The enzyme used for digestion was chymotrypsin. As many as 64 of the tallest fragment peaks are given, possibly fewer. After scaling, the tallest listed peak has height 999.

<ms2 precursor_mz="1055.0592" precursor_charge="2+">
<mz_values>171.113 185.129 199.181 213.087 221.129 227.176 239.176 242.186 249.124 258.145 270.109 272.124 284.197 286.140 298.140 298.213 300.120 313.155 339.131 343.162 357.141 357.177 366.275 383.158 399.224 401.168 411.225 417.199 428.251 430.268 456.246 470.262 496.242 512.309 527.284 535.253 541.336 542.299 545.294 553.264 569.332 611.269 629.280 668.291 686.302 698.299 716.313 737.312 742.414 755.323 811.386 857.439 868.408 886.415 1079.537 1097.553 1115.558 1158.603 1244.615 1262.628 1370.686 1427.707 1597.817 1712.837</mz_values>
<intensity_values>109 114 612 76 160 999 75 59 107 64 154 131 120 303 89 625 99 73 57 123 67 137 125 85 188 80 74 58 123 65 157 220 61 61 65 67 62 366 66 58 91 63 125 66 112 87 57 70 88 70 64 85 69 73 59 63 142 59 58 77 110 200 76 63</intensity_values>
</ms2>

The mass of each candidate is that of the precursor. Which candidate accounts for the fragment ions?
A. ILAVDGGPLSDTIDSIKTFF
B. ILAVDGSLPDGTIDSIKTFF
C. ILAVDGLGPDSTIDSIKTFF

C, peptide ILAVDGLGPDSTIDSIKTFF. Ion matches (b and y): 10 for A, 10 for B and 13 for C.

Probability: 0.99
Peak assignments: {"171.113": "int AV", "185.129": "int LA", "199.181": "a2", "213.087": "int PD", "221.129": "int TF-CO", "227.176": "b2", "242.186": "int IK", "249.124": "int TF", "270.109": "int GPD", "272.124": "int VDG", "284.197": "int LAV", "286.140": "int AVD", "298.213": "b3", "300.120": "int PDS", "313.155": "y2", "343.162": "int AVDG", "357.141": "int GPDS", "399.224": "int LAVD", "401.168": "int PDST", "417.199": "int DSTI", "430.268": "int SIKT", "512.309": "b5", "541.336": "a6", "542.299": "y4", "569.332": "b6", "629.280": "int PDSTID", "742.414": "y6", "857.439": "y7", "1158.603": "y10", "1370.686": "y12", "1427.707": "y13", "1597.817": "y15", "1712.837": "y16"}